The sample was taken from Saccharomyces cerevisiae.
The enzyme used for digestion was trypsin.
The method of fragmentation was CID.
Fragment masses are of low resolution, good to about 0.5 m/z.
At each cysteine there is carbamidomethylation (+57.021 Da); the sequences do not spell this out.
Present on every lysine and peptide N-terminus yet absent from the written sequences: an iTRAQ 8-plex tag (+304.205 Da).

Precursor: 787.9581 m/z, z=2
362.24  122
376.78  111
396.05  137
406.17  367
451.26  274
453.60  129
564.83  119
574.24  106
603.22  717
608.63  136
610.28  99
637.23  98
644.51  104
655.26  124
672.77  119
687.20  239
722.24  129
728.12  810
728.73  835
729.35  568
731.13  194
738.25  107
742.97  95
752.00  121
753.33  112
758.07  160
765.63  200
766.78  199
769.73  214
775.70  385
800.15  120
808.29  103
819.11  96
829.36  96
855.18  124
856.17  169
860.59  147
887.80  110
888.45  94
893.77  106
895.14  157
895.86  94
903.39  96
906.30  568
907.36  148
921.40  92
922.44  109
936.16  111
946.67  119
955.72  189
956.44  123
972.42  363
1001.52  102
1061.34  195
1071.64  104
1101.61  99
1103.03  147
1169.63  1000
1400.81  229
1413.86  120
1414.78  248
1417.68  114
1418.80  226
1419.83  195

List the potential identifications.
TPAILGDVLTDR
How sure: very high
Other possibilities: nothing close

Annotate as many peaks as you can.
b_1 (406.17), b_3 (574.24), y_5 (603.22), b_4 (687.20), y_7 (775.70), y_8 (888.45), b_7 (972.42), y_9 (1001.52), b_8 (1071.64), y_11 (1169.63), b_11 (1400.81)

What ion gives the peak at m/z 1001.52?
The signal at m/z 1001.52 corresponds to y_9, namely the last 9 residues (ILGDVLTDR), charge 1+.